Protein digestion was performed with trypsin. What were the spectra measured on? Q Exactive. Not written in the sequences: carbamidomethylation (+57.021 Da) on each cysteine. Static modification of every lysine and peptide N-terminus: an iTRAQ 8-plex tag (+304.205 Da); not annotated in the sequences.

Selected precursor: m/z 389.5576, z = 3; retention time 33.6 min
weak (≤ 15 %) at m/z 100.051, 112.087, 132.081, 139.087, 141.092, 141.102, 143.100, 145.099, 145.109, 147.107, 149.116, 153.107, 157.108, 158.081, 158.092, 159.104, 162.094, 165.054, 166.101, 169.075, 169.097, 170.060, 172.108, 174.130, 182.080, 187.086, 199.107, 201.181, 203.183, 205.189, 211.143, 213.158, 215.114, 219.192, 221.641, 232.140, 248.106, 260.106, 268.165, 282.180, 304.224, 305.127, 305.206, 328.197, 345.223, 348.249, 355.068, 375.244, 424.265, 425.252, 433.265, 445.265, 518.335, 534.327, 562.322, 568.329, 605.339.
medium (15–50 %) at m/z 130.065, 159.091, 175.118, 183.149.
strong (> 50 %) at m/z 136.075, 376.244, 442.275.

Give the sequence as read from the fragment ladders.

Neutral precursor mass: 1165.651 Da, from m/z 389.5576 at charge 3+.

The y series goes from the C-terminus, and its starting value is water plus a proton (19.018):
y1 175.118: +156.100 = R
y2 232.140: +57.022 = G
y3 345.223: +113.083 = L/I
y4 442.275: +97.052 = P
y5 605.339: +163.064 = Y
Spacing between the final y ion and MH+: 561.32 = a gap, perhaps A + W, or E + Q, after taking off the terminal +304.21

Beginning at a proton (1.007), read the b ions from the N-terminus:
b1 376.244: +375.237 = A with the terminal +304.21
b2 562.322: +186.078 = W

AWYPLGR matches; calculated mass 1165.655 Da. The ladders do not distinguish L from I.

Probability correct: 99%
Fragment annotation: 175.118 (y1 +R) | 232.140 (y2 +G) | 345.223 (y3 +L) | 442.275 (y4 +P) | 221.641 (y4²⁺) | 605.339 (y5 +Y) | 376.244 (b1 +A) | 562.322 (b2 +W) | 157.108 (y1-H2O) | 158.092 (y1-NH3) | 215.114 (y2-NH3) | 328.197 (y3-NH3) | 424.265 (y4-H2O) | 425.252 (y4-NH3) | 534.327 (a2) | 183.149 (internal-PL-CO) | 211.143 (internal-PL) | 268.165 (internal-PLG) | 112.087 (Imm-R-NH3) | 136.075 (Imm-Y) | 159.091 (Imm-W)